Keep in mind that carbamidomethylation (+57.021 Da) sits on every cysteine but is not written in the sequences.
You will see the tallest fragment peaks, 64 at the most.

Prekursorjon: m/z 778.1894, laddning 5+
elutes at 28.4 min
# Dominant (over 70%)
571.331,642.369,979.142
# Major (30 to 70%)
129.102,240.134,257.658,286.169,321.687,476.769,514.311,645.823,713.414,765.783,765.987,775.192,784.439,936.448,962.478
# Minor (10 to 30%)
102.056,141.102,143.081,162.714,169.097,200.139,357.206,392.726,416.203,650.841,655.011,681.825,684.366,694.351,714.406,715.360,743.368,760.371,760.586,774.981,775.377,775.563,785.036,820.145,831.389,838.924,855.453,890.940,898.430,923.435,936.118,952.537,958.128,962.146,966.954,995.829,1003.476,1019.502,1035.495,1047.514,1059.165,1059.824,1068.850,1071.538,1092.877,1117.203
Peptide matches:
  KAEAAAAAM[Oxidation]ATPARPGEAEDAAERPLQDEPAAAAGPGKGR: 90%
PTMs: oxidation on M9; Elemental formula: C161H264N52O58S; Mass error: +2.0 ppm; Bond coverage: 13 of 39; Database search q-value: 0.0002; Protein: Zinc finger CCHC domain-containing protein 3 (ZCCHC3, Q9NUD5); Stretches of unproven order: K1-A2, E3-A8, P12-R24, P25-D28, P30-A31, P36-R40
Marked peaks: 514.311 [y5], 257.658 [y5²⁺], 571.331 [y6], 286.169 [y6²⁺], 642.369 [y7], 321.687 [y7²⁺], 713.414 [y8], 357.206 [y8²⁺], 784.439 [y9], 392.726 [y9²⁺], 952.537 [y11], 476.769 [y11²⁺], 962.146 [y29³⁺], 995.829 [y30³⁺], 1019.502 [y31³⁺], 200.139 [b2], 684.366 [b8], 831.389 [b9], 416.203 [b9²⁺], 1003.476 [b11], 785.036 [b24³⁺], 936.118 [b28³⁺], 979.142 [b29³⁺], 141.102 [PA-CO internal], 143.081 [AA internal], 169.097 [PA internal], 240.134 [PAA internal], 102.056 [Imm-E], 936.448 [b28³⁺ iso1]

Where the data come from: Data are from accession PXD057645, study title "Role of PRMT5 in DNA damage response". Sample: Homo sapiens. The digesting enzyme was trypsin. Instrument used: Orbitrap Exploris 240. Fragmentation used: HCD.